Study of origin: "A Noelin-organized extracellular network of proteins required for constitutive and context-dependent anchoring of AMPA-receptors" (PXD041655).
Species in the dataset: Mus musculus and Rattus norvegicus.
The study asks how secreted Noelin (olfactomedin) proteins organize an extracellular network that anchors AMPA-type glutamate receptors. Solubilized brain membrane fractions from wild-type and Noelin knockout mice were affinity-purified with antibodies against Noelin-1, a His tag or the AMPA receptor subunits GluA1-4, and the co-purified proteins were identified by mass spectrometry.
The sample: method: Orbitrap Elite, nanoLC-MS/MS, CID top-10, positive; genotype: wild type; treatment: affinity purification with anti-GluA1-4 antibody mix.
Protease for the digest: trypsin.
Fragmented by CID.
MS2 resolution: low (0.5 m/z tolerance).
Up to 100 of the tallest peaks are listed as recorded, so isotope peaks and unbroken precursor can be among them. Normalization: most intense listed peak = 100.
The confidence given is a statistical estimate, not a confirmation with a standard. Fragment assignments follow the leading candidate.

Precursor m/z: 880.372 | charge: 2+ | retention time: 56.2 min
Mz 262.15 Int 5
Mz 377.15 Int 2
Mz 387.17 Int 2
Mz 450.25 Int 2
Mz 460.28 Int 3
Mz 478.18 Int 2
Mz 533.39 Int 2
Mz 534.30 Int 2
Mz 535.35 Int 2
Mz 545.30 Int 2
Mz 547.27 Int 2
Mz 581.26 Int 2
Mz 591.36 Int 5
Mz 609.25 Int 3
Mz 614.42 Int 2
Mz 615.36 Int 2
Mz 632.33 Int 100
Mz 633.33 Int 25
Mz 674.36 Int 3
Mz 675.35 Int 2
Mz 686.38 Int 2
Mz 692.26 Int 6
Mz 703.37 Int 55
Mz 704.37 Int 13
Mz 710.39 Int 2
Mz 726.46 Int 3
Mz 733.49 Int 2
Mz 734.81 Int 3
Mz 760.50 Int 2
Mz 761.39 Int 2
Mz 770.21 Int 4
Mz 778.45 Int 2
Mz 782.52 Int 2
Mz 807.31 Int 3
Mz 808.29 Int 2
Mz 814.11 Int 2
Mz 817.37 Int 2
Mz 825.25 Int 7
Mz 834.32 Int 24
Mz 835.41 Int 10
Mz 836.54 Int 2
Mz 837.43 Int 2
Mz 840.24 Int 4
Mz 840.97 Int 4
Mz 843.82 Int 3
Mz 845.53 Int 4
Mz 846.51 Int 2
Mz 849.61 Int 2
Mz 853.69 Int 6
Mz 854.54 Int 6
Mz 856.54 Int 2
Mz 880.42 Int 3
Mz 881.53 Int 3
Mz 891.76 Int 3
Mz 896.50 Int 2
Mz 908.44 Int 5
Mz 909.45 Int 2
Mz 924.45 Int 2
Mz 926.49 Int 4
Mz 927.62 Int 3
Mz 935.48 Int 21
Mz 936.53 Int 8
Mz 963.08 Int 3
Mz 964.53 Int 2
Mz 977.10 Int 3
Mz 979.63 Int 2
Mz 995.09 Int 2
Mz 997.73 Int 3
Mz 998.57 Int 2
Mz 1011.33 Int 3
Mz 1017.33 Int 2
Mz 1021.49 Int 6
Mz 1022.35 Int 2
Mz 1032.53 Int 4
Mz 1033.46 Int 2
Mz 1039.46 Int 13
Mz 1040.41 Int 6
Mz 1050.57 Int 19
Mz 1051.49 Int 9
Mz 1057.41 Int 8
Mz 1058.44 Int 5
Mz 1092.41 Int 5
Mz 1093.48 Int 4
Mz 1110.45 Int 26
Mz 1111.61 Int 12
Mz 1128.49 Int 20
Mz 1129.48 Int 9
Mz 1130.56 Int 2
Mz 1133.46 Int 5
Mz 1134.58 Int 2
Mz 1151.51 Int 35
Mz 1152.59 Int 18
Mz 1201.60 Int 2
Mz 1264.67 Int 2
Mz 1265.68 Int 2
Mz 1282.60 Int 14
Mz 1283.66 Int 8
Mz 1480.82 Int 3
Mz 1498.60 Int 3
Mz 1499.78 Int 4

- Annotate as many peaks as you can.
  [(262.15, "y2"), (377.15, "y3"), (450.25, "a4"), (460.28, "b4-H2O"), (478.18, "b4"), (591.36, "b5-H2O"), (609.25, "b5"), (632.33, "y6"), (633.33, "y6 isotope"), (692.26, "b6-H2O"), (703.37, "y7"), (704.37, "y7 isotope"), (710.39, "b6"), (734.81, "y13 2+"), (778.45, "y14 2+"), (807.31, "b7-H2O"), (817.37, "y8-NH3"), (834.32, "y8"), (835.41, "y8 isotope"), (908.44, "b8-H2O"), (909.45, "b8-H2O isotope"), (926.49, "b8"), (927.62, "b8 isotope"), (935.48, "y9"), (936.53, "y9 isotope"), (1032.53, "y10-H2O"), (1039.46, "b9-H2O"), (1040.41, "b9-H2O isotope"), (1050.57, "y10"), (1051.49, "y10 isotope"), (1057.41, "b9"), (1058.44, "b9 isotope"), (1110.45, "b10-H2O"), (1111.61, "b10-H2O isotope"), (1128.49, "b10"), (1129.48, "b10 isotope"), (1133.46, "y11-H2O"), (1151.51, "y11"), (1152.59, "y11 isotope"), (1282.60, "y12"), (1283.66, "y12 isotope"), (1498.60, "b14")]

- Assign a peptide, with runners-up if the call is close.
  FGSWMTDTMAPSADSR (99%)

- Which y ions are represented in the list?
  y2, y3, y6, y7, y8, y9, y10, y11, y12, y13 and y14.